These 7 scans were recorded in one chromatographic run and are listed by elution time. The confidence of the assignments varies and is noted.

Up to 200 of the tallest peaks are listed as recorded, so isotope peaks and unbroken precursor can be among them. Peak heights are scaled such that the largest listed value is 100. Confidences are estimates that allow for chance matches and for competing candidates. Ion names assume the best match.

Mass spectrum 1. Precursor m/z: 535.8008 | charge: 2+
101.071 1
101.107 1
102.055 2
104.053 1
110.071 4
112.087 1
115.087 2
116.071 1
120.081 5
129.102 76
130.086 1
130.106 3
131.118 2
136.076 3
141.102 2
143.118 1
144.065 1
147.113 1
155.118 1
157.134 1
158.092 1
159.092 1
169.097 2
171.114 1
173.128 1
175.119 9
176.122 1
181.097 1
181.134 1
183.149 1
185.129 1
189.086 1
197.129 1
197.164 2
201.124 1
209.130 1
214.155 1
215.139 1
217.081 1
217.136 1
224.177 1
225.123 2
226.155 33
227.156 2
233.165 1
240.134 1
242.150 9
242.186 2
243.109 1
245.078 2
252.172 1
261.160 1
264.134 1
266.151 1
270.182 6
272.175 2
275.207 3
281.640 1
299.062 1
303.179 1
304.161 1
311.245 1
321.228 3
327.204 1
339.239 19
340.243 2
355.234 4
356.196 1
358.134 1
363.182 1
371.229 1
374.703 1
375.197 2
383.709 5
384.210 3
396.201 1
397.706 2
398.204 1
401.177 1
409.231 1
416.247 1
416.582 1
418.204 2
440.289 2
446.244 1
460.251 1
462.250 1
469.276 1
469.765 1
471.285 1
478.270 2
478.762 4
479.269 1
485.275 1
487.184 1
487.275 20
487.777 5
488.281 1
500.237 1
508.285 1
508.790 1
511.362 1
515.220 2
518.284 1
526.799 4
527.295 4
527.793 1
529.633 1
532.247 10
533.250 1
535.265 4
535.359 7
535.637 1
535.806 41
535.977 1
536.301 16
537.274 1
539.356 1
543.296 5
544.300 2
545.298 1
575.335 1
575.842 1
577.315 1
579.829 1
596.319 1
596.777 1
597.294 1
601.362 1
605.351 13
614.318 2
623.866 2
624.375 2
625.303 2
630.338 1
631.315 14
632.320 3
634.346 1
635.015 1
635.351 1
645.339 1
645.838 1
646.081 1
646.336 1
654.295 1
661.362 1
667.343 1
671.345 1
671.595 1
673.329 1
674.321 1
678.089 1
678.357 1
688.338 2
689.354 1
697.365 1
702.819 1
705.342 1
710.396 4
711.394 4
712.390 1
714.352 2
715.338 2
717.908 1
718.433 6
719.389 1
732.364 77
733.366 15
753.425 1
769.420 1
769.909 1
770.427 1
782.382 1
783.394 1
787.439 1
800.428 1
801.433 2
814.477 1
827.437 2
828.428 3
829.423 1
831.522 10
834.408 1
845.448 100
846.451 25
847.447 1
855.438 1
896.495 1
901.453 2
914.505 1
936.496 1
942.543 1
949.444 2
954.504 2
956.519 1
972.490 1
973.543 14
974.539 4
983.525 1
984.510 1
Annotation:
| m/z | ion |
|---|---|
| 175.119 | y1 +R |
| 304.161 | y2 +E |
| 418.204 | y3 +N |
| 532.247 | y4 +N |
| 631.315 | y5 +V |
| 732.364 | y6 +T |
| 845.448 | y7 +I |
| 973.543 | y8 +K |
| 487.275 | y8++ |
| 226.155 | b2 +PK |
| 339.239 | b3 +I |
| 440.289 | b4 +T |
| 539.356 | b5 +V |
| 270.182 | b5++ |
| 327.204 | b6++ +N |
| 158.092 | y1-NH3 |
| 401.177 | y3-NH3 |
| 515.220 | y4-NH3 |
| 714.352 | y6-H2O |
| 715.338 | y6-NH3 |
| 827.437 | y7-H2O |
| 828.428 | y7-NH3 |
| 956.519 | y8-NH3 |
| 478.270 | y8-H2O++ |
| 478.762 | y8-NH3++ |
| 209.130 | b2-NH3 |
| 321.228 | b3-H2O |
| 311.245 | a3 |
| 511.362 | a5 |
| 526.799 | parent-H2O++ |
| 173.128 | int(TV-CO) |
| 197.129 | int(IT-H2O) |
| 201.124 | int(TV) |
| 215.139 | int(IT) |
| 242.186 | int(KI) |
| 358.134 | int(NNE) |
| 101.107 | immonium K |
| 102.055 | immonium E |
| 112.087 | immonium R-NH3 |
| 176.122 | y1 iso1 |
| 227.156 | b2 iso1 |
| 340.243 | b3 iso1 |
| 487.777 | y8++ iso1 |
| 488.281 | y8++ iso2 |
| 533.250 | y4 iso1 |
| 632.320 | y5 iso1 |
| 733.366 | y6 iso1 |
| 846.451 | y7 iso1 |
| 847.447 | y7 iso2 |
| 974.539 | y8 iso1 |
Suggested sequence: PKITVNNER
How sure: 99%
Theoretical neutral mass: 1069.5880 Da
Termini: one end was not made by the enzyme

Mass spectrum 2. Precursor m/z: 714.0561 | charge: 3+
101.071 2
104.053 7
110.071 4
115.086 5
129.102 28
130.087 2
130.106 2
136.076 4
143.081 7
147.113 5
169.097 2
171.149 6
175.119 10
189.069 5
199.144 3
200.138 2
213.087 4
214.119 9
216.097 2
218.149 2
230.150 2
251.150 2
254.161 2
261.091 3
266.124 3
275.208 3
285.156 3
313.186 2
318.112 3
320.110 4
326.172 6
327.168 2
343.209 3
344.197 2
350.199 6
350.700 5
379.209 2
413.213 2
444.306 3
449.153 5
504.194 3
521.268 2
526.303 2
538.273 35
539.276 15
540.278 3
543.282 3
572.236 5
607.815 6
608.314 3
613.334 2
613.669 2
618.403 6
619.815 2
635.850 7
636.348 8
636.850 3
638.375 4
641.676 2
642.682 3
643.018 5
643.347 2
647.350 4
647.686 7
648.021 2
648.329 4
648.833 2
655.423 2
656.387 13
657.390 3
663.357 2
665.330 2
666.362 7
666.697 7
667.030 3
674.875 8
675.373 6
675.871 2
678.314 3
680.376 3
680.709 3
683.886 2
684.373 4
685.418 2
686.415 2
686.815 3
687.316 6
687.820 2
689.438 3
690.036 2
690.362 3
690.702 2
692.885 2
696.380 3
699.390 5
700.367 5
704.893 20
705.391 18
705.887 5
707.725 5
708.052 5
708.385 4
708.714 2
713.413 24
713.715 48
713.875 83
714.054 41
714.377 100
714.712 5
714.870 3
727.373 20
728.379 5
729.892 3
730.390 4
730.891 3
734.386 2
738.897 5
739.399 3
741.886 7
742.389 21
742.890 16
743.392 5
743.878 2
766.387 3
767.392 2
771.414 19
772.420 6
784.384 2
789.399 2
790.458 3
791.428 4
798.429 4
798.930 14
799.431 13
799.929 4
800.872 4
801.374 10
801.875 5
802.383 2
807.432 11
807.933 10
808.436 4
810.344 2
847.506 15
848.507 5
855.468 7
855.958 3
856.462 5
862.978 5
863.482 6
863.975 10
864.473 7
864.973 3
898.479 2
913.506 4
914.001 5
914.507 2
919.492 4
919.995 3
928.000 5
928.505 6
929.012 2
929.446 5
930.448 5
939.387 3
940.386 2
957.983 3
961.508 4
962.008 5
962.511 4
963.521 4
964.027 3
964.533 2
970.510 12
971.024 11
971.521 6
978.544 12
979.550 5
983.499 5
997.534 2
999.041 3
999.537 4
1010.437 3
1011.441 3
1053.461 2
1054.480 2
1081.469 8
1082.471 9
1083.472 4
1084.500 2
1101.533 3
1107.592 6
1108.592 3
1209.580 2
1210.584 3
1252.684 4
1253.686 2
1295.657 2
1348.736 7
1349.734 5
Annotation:
| m/z | ion |
|---|---|
| 147.113 | y1 +K |
| 218.149 | y2 +A |
| 543.282 | y6 |
| 1348.736 | y12 |
| 674.875 | y12++ |
| 738.897 | y13++ +Q |
| 807.432 | y14++ +H |
| 863.975 | y15++ +L |
| 928.000 | y16++ +Q |
| 963.521 | y17++ +A |
| 642.682 | y17+++ |
| 999.041 | y18++ +A |
| 143.081 | b2 +AA |
| 214.119 | b3 +A |
| 285.156 | b4 +A |
| 413.213 | b5 +Q |
| 526.303 | b6 +L |
| 663.357 | b7 +H |
| 742.389 | b13++ |
| 798.930 | b14++ +L |
| 855.958 | b16++ +GG |
| 961.508 | b18++ +PN |
| 129.102 | y1-H2O |
| 130.087 | y1-NH3 |
| 200.138 | y2-H2O |
| 666.362 | y12-NH3++ |
| 730.390 | y13-NH3++ |
| 855.468 | y15-NH3++ |
| 919.492 | y16-NH3++ |
| 115.086 | a2 |
| 707.725 | parent-H2O+++ |
| 713.715 | parent+++ |
| 313.186 | int(AQL) |
| 379.209 | int(QLH) |
| 101.071 | immonium Q |
| 110.071 | immonium H |
| 136.076 | immonium Y |
| 130.106 | y1-H2O iso1 |
| 643.018 | y17+++ iso1 |
| 643.347 | y17+++ iso2 |
| 675.373 | y12++ iso1 |
| 675.871 | y12++ iso2 |
| 714.054 | parent+++ iso1 |
| 730.891 | y13-NH3++ iso1 |
| 739.399 | y13++ iso1 |
| 742.890 | b13++ iso1 |
| 743.392 | b13++ iso2 |
| 799.431 | b14++ iso1 |
| 799.929 | b14++ iso2 |
| 807.933 | y14++ iso1 |
| 808.436 | y14++ iso2 |
| 856.462 | b16++ iso1 |
| 864.473 | y15++ iso1 |
| 864.973 | y15++ iso2 |
| 919.995 | y16-NH3++ iso1 |
| 928.505 | y16++ iso1 |
| 929.012 | y16++ iso2 |
| 962.008 | b18++ iso1 |
| 962.511 | b18++ iso2 |
| 964.027 | y17++ iso1 |
| 964.533 | y17++ iso2 |
| 999.537 | y18++ iso1 |
| 1349.734 | y12 iso1 |
Suggested sequence: AAAAQLHQPLYRYLGGPNAK at M+1
How sure: 99%
Theoretical neutral mass: 2138.1385 Da

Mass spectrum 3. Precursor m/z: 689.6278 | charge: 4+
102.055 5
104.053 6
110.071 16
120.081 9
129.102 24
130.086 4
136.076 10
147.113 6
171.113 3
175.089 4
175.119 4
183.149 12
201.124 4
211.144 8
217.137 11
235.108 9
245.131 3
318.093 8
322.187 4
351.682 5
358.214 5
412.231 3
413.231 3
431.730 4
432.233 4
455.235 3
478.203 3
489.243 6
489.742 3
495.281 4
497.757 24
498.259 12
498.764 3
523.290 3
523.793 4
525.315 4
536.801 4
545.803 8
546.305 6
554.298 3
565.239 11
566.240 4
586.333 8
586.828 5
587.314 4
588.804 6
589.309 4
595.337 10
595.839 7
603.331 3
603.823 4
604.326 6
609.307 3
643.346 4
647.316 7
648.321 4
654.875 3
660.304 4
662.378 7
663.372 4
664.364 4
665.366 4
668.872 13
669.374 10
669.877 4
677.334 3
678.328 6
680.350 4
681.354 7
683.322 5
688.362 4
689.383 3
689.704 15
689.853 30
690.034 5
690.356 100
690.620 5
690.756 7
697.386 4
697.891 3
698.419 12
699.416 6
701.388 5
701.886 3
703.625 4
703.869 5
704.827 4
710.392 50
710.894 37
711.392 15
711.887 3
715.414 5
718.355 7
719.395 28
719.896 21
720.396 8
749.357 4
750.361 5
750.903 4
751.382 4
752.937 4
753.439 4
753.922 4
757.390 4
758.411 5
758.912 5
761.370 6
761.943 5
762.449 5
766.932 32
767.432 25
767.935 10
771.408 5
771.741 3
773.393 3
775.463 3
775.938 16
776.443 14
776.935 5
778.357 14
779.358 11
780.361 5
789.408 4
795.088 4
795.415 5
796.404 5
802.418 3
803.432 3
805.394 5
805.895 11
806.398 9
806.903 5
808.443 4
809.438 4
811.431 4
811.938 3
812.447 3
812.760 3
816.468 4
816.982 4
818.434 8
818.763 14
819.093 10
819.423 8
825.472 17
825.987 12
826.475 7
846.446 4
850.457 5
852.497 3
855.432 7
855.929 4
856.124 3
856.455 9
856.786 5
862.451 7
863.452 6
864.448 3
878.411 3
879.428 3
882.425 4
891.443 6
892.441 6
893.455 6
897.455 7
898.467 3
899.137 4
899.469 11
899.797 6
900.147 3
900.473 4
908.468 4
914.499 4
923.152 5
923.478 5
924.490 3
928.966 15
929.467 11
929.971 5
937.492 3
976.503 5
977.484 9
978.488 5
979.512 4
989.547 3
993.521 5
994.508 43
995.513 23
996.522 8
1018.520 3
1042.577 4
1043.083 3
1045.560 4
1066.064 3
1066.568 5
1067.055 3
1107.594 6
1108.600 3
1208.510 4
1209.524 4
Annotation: none made
Suggested sequence: not identified

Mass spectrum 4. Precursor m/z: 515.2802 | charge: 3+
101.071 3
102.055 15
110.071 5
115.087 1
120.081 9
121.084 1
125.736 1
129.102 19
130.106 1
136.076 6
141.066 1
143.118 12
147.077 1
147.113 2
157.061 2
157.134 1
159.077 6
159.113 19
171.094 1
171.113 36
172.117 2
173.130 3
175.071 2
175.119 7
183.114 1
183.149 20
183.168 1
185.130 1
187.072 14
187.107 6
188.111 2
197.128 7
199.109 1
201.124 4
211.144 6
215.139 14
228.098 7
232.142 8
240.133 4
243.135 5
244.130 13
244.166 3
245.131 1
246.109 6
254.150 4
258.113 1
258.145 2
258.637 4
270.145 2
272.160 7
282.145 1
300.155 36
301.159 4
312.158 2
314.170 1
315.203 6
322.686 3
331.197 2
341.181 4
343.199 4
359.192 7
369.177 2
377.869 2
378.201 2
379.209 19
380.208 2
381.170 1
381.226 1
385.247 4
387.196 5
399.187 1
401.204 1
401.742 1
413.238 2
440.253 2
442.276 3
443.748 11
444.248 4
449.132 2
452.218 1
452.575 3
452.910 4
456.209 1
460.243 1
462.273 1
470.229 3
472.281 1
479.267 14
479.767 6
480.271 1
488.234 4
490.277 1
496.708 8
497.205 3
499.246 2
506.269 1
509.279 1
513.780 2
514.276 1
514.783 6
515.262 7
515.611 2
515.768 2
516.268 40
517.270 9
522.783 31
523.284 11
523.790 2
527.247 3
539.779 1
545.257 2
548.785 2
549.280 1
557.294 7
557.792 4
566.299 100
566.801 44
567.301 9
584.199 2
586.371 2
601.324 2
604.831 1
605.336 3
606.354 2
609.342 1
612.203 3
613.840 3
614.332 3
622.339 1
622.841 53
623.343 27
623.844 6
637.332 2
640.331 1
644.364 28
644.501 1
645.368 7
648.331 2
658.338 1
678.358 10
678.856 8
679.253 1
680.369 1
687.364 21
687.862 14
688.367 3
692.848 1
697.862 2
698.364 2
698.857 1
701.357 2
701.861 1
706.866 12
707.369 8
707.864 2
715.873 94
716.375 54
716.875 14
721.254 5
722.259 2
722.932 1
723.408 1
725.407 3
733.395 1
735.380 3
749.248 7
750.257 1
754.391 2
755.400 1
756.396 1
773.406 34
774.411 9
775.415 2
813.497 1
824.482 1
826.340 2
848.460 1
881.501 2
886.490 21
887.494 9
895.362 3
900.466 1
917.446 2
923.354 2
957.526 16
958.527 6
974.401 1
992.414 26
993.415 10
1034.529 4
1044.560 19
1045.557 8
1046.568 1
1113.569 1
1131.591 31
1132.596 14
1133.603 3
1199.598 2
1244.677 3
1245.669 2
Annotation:
| m/z | ion |
|---|---|
| 175.119 | y1 +R |
| 232.142 | y2 +G |
| 379.209 | y3 +F |
| 258.637 | y4++ +H |
| 644.364 | y5 +K |
| 322.686 | y5++ |
| 773.406 | y6 +E |
| 886.490 | y7 +L |
| 443.748 | y7++ |
| 957.526 | y8 +A |
| 479.267 | y8++ |
| 1044.560 | y9 +S |
| 522.783 | y9++ |
| 1131.591 | y10 +S |
| 566.299 | y10++ |
| 1244.677 | y11 +I |
| 622.841 | y11++ |
| 687.364 | y12++ +E |
| 715.873 | y13++ +G |
| 171.113 | b2 +LG |
| 300.155 | b3 +E |
| 413.238 | b4 +I |
| 658.338 | b7 +SSA |
| 900.466 | b9 +LE |
| 499.246 | y4-NH3 |
| 314.170 | y5-NH3++ |
| 378.201 | y6-H2O++ |
| 557.294 | y10-H2O++ |
| 613.840 | y11-H2O++ |
| 614.332 | y11-NH3++ |
| 678.358 | y12-H2O++ |
| 706.866 | y13-H2O++ |
| 282.145 | b3-H2O |
| 640.331 | b7-H2O |
| 506.269 | b10-NH3++ |
| 648.331 | b12-NH3++ |
| 143.118 | a2 |
| 272.160 | a3 |
| 385.247 | a4 |
| 509.279 | parent-H2O+++ |
| 141.066 | int(SA-H2O) |
| 147.077 | int(SS-CO) |
| 157.061 | int(SS-H2O) |
| 157.134 | int(AL-CO) |
| 159.077 | int(SA) |
| 173.130 | int(IS-CO) |
| 175.071 | int(SS) |
| 183.114 | int(IS-H2O) |
| 185.130 | int(AL) |
| 187.072 | int(GE) |
| 201.124 | int(IS) |
| 215.139 | int(EI-CO) |
| 228.098 | int(SSA-H2O) |
| 240.133 | int(EK-H2O) |
| 243.135 | int(EI) |
| 246.109 | int(SSA) |
| 258.145 | int(EK) |
| 359.192 | int(ISSA) |
| 401.204 | int(SALE) |
| 102.055 | immonium E |
| 110.071 | immonium H |
| 120.081 | immonium F |
| 121.084 | immonium F iso1 |
| 172.117 | b2 iso1 |
| 301.159 | b3 iso1 |
| 444.248 | y7++ iso1 |
| 479.767 | y8++ iso1 |
| 480.271 | y8++ iso2 |
| 523.284 | y9++ iso1 |
| 523.790 | y9++ iso2 |
| 557.792 | y10-H2O++ iso1 |
| 566.801 | y10++ iso1 |
| 567.301 | y10++ iso2 |
| 623.343 | y11++ iso1 |
| 623.844 | y11++ iso2 |
| 645.368 | y5 iso1 |
| 678.856 | y12-H2O++ iso1 |
| 687.862 | y12++ iso1 |
| 688.367 | y12++ iso2 |
| 707.369 | y13-H2O++ iso1 |
| 716.375 | y13++ iso1 |
| 716.875 | y13++ iso2 |
| 774.411 | y6 iso1 |
| 775.415 | y6 iso2 |
| 887.494 | y7 iso1 |
| 958.527 | y8 iso1 |
| 1045.557 | y9 iso1 |
| 1046.568 | y9 iso2 |
| 1132.596 | y10 iso1 |
| 1133.603 | y10 iso2 |
Suggested sequence: LGEISSALEKHFGR
How sure: 99%
Theoretical neutral mass: 1542.8154 Da
Termini: one end was not made by the enzyme

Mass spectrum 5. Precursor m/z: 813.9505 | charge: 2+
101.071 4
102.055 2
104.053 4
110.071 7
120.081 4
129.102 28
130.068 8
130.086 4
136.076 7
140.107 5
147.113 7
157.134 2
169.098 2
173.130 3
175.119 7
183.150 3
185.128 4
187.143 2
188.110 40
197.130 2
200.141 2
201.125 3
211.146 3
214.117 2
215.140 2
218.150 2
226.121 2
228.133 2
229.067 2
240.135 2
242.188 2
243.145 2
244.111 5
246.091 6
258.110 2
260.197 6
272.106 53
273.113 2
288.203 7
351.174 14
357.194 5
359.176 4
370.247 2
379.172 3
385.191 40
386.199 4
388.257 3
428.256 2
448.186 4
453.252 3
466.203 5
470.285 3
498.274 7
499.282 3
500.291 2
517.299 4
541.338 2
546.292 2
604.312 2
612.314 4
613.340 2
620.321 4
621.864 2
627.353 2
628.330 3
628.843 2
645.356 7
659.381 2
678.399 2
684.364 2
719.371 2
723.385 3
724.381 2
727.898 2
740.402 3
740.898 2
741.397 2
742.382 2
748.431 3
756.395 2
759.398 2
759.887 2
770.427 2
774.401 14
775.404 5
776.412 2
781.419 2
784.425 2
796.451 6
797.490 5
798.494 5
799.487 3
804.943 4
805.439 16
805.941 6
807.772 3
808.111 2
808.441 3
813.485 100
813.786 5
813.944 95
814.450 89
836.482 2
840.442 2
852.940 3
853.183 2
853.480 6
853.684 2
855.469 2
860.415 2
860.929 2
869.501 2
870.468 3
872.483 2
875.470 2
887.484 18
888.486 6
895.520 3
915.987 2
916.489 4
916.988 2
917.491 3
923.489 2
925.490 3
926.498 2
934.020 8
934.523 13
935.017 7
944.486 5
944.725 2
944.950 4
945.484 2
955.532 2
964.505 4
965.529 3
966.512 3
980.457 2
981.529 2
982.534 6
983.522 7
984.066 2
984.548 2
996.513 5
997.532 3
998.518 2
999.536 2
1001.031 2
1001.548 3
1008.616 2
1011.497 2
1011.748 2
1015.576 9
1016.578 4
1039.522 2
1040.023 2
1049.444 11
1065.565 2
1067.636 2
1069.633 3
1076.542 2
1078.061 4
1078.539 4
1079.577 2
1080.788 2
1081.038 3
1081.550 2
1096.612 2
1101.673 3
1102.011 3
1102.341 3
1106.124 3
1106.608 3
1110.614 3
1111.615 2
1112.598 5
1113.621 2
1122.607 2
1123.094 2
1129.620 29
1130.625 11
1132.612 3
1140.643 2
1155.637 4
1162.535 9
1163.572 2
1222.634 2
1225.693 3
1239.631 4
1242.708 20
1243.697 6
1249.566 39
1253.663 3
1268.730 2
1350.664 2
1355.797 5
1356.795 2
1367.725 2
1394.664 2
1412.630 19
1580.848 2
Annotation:
| m/z | ion |
|---|---|
| 147.113 | y1 +K |
| 260.197 | y2 +L |
| 388.257 | y3 +Q |
| 517.299 | y4 +E |
| 645.356 | y5 +Q |
| 774.401 | y6 +E |
| 887.484 | y7 +I |
| 1015.576 | y8 +K |
| 1129.620 | y9 +N |
| 1242.708 | y10 +I |
| 621.864 | y10++ |
| 1355.797 | y11 +I |
| 678.399 | y11++ |
| 272.106 | b2 +[+26.0157]-MN |
| 385.191 | b3 +I |
| 498.274 | b4 +I |
| 612.314 | b5 +N |
| 740.402 | b6 +K |
| 982.534 | b8 +IE |
| 1110.614 | b9 +Q |
| 1239.631 | b10 +E |
| 620.321 | b10++ |
| 684.364 | b11++ +Q |
| 129.102 | y1-H2O |
| 130.086 | y1-NH3 |
| 242.188 | y2-H2O |
| 370.247 | y3-H2O |
| 627.353 | y5-H2O |
| 628.330 | y5-NH3 |
| 756.395 | y6-H2O |
| 870.468 | y7-NH3 |
| 1112.598 | y9-NH3 |
| 1225.693 | y10-NH3 |
| 613.340 | y10-NH3++ |
| 723.385 | b6-NH3 |
| 836.482 | b7-NH3 |
| 965.529 | b8-NH3 |
| 1222.634 | b10-NH3 |
| 1350.664 | b11-NH3 |
| 130.068 | a1 |
| 244.111 | a2 |
| 357.194 | a3 |
| 804.943 | parent-H2O++ |
| 805.439 | parent-NH3++ |
| 813.944 | parent++ |
| 200.141 | int(NI-CO) |
| 228.133 | int(NI) |
| 243.145 | int(NK) |
| 258.110 | int(EQ) |
| 101.071 | immonium Q |
| 102.055 | immonium E |
| 104.053 | immonium M |
| 499.282 | b4 iso1 |
| 775.404 | y6 iso1 |
| 776.412 | y6 iso2 |
| 805.941 | parent-NH3++ iso1 |
| 814.450 | parent++ iso1 |
| 888.486 | y7 iso1 |
| 1016.578 | y8 iso1 |
| 1111.615 | b9 iso1 |
| 1130.625 | y9 iso1 |
| 1356.795 | y11 iso1 |
Suggested sequence: [+26.0157]-MNIINKIEQEQLK
How sure: 80%
Alternatives: something unlisted (prob. 20%)

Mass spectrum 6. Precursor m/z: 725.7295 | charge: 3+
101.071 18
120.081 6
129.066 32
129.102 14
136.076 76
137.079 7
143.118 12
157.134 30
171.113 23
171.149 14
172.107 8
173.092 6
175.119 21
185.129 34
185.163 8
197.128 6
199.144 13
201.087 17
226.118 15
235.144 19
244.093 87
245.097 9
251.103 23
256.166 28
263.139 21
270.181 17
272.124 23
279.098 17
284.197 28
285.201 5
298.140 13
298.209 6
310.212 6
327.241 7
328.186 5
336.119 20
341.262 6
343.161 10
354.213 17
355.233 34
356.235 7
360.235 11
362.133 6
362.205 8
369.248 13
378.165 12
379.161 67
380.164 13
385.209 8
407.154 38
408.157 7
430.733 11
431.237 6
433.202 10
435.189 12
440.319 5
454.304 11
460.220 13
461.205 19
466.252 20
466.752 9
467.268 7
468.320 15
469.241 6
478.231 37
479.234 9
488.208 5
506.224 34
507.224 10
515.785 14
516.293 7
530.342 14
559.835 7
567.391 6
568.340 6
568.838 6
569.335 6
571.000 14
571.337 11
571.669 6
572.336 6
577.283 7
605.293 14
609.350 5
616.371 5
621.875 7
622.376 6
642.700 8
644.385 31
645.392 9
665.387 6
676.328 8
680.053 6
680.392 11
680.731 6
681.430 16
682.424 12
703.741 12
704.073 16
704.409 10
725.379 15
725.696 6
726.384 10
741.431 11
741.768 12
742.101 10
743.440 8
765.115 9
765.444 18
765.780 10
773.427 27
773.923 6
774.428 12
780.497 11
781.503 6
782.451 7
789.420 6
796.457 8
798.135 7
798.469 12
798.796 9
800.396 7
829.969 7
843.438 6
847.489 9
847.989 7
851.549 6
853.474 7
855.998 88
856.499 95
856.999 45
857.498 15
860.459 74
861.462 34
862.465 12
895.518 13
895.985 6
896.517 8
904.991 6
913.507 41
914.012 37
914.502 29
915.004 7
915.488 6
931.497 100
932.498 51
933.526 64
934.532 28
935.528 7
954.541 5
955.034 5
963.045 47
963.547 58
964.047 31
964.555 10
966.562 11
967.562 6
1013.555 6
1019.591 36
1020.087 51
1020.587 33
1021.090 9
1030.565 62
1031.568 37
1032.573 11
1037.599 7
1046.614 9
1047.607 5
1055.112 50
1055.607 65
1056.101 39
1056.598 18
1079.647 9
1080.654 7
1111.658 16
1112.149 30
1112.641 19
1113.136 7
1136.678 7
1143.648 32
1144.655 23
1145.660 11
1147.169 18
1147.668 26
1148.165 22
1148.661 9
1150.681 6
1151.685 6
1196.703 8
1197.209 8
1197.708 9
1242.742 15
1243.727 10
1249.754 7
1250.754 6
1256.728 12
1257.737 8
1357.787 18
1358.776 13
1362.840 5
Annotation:
| m/z | ion |
|---|---|
| 175.119 | y1 +R |
| 362.205 | y5++ |
| 933.526 | y7 +PL |
| 467.268 | y7++ |
| 1046.614 | y8 +I |
| 1242.742 | y10 +PV |
| 621.875 | y10++ |
| 665.387 | y11++ +S |
| 773.427 | y13++ +SE |
| 829.969 | y14++ +L |
| 201.087 | b2 +AE |
| 272.124 | b3 +A |
| 385.209 | b4 +L |
| 173.092 | a2 |
| 136.076 | immonium Y |
| 137.079 | immonium Y iso1 |
| 622.376 | y10++ iso1 |
| 773.923 | y13++ iso1 |
| 934.532 | y7 iso1 |
| 935.528 | y7 iso2 |
Suggested sequence: AEALMLSESPVIPLYWAKR at M+1
How sure: 90%
Theoretical neutral mass: 2173.1605 Da

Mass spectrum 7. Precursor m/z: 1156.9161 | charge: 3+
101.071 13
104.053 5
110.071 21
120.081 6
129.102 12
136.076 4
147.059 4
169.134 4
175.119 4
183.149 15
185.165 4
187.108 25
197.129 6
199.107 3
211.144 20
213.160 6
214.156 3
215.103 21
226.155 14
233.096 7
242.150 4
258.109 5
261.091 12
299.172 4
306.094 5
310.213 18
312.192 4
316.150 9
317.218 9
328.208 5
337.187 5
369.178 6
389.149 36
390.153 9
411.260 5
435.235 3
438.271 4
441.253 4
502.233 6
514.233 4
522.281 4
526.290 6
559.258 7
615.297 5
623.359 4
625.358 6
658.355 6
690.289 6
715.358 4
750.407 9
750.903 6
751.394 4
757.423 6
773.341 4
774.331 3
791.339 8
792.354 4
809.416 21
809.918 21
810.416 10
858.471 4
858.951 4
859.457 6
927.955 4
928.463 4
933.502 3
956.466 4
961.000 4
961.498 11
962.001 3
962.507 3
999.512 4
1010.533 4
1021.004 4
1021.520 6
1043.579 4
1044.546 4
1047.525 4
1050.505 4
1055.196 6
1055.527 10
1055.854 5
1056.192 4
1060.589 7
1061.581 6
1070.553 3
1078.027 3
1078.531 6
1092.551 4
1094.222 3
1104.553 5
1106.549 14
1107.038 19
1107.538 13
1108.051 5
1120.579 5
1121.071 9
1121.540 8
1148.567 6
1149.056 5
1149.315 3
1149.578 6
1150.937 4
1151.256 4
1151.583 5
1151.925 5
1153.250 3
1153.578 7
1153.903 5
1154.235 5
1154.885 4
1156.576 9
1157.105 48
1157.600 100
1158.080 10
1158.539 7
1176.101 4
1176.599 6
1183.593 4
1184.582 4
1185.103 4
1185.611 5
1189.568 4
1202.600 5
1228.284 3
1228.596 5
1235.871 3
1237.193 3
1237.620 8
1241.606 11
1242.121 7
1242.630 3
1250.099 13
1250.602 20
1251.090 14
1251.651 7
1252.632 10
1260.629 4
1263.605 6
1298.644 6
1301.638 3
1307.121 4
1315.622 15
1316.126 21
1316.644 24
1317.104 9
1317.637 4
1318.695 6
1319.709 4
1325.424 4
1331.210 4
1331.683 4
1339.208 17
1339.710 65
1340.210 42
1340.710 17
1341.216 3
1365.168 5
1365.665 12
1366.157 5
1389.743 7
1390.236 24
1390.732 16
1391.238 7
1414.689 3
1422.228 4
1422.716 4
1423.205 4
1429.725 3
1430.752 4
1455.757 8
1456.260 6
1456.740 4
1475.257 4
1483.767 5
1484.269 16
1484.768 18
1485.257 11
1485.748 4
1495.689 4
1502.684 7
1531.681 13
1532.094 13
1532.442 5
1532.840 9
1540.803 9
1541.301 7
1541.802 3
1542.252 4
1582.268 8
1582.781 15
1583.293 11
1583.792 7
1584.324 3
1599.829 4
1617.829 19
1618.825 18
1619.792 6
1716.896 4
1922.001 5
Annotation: none made
Suggested sequence: no reliable match

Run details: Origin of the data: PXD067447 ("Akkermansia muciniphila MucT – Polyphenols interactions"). Sample origin: Akkermansia muciniphila ATCC BAA-835. Sample conditions: strain: MucT (ATCC BAA-835); material: cells; medium: basal medium; treatment: vehicle control; time: 12 h. Proteolysis was carried out with trypsin. Instrument and fragmentation method: Orbitrap Exploris 480, HCD.